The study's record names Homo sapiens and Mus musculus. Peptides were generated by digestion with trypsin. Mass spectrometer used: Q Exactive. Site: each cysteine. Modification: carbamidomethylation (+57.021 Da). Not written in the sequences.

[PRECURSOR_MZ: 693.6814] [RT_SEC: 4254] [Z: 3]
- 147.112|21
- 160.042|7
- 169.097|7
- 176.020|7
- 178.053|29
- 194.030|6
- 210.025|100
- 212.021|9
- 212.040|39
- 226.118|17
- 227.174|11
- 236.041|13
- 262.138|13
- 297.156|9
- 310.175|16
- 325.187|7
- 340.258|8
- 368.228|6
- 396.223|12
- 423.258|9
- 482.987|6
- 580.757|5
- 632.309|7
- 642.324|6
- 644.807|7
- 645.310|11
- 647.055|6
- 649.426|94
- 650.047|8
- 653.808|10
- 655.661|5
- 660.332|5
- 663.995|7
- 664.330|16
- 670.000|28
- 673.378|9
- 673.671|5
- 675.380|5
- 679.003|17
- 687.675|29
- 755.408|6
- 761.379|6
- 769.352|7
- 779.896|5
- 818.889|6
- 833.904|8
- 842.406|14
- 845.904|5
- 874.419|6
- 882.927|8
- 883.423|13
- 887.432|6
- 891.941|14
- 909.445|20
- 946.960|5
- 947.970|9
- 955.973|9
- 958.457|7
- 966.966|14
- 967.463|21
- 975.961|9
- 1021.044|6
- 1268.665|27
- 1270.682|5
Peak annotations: 147.11 y1 | 169.10 b2 | 262.14 y2 | 297.16 b3 | 325.19 int. PQV | 368.23 a4 | 396.22 b4 | 642.32 b6-18 | 644.81 y11-18^2 | 653.81 y11^2 | 660.33 b6 | 670.00 y17^3 | 687.68 precursor-18^3 | 755.41 b7-18 | 833.90 y14-17^2 | 842.41 y14^2 | 882.93 y15-18^2 | 883.42 y15-17^2 | 891.94 y15^2 | 909.45 b16^2 | 946.96 y16-18^2 | 955.97 y16^2 | 958.46 b17-17^2 | 966.97 b17^2 | 967.46 b17^2 M+1
Candidates:
1) APQVYTIPPPKEQMAKDK and a calcium ion in place of two protons (+37.947 Da), position not fixed by the fragments (prob. 40%)
Precursor neutral mass: 2078.022 Da